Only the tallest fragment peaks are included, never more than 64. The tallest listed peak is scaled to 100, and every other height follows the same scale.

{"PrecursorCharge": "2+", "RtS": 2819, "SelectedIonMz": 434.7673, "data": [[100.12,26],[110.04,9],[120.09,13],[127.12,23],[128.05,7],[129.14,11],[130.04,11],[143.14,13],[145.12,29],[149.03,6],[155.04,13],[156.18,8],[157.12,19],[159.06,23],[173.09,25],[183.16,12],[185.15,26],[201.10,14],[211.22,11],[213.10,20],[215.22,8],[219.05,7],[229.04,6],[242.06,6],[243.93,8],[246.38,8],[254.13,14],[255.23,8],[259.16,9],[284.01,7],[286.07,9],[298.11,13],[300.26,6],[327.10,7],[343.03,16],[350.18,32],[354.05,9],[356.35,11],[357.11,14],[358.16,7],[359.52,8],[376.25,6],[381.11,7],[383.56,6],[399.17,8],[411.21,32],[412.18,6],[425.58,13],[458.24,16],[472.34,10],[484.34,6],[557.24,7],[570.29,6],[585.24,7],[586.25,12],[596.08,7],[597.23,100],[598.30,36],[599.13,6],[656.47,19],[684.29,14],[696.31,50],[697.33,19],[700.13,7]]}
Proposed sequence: ATVWLLR[+10.0083] 99%
PTMs: a heavy SILAC label on R7; Mass error: -0.6 ppm; Intensity explained: 47%; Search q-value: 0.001; Source protein: Laminin G domain-containing protein (CSPG4, A0A8D1YA48); Residues whose order the peaks leave open: none
Peak labels:
- a(2)+, 145.12
- b(2)-H2O+, 155.04
- imm W, 159.06
- b(2)+, 173.09
- y(1)+, 185.15
- b(3)-H2O+, 254.13
- y(2)+, 298.11
- y(6)++, 399.17
- y(3)+, 411.21
- y(3)+ iso1, 412.18
- prec-H2O++, 425.58
- b(4)+, 458.24
- y(4)+, 597.23
- y(4)+ iso1, 598.30
- b(6)+, 684.29
- y(5)+, 696.31
- y(5)+ iso1, 697.33

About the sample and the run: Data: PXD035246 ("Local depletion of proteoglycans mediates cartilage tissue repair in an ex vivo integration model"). The origin of the sample is Sus scrofa domesticus. Cleavage enzyme: trypsin. MS/MS on Orbitrap Fusion Lumos, fragmentation by HCD. Fragment m/z values are accurate only to about 0.5.